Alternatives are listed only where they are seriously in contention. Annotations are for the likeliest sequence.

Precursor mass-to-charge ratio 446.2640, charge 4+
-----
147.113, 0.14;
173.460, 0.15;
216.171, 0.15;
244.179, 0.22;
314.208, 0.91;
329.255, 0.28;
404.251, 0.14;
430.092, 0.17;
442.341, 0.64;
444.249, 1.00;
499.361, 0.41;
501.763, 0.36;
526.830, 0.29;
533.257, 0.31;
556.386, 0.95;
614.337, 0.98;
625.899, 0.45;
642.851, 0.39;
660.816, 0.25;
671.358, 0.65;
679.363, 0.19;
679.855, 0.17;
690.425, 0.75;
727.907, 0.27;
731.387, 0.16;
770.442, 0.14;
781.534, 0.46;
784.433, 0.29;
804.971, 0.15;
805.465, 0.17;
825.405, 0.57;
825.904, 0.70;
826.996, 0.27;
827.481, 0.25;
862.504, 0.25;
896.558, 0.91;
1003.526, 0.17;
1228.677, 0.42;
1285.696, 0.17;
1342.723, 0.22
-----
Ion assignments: y1 +K at 147.113; z2 +IK at 244.179; z4 +EC[+57.0215] at 533.257; z6 +VV at 731.387; z7++ +R at 444.249; z8++ +D at 501.763; z10++ +KP at 614.337; z11++ +G at 642.851; z12++ +G at 671.358; z13++ +I at 727.907; z14++ +L at 784.433; c2 +VV at 216.171; c3 +L at 329.255; c4 +I at 442.341; c5 +G at 499.361; c6 +G at 556.386; c8 +KP at 781.534; c9 +D at 896.558; c10++ +R at 526.830; c12++ +VV at 625.899; c13++ +E at 690.425; c14++ +C[+57.0215] at 770.442; z8+H at 1003.526; z10+H at 1228.677; z11+H at 1285.696; z12+H at 1342.723
Proposed peptide: VVLIGGKPDRVVEC[+57.0215]IK
Match confidence: 99%
PTMs: carbamidomethylation on C14 | Bonds covered: 11 of 15 | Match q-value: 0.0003 | Protein: Heterogeneous nuclear ribonucleoprotein K (Hnrnpk, P61979) | Protein positions: 192-207 | Species: Mus musculus | Precursor neutral mass: 1781.027 Da | Order not fixed by the main ion series: K7-P8, I15-K16

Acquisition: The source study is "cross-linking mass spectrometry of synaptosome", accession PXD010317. Taxon: Mus musculus. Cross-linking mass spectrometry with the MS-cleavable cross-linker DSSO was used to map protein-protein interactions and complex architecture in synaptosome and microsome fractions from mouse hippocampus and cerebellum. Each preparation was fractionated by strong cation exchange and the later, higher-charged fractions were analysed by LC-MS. Conditions of this sample: run type: fraction series; strain: C57BL/6; material: cerebellum; extract: synaptosome fraction; treatment: DSSO cross-linking; fraction: SCX fraction 19. Cleaved with trypsin. Which instrument and fragmentation? LTQ Orbitrap Elite and ETD.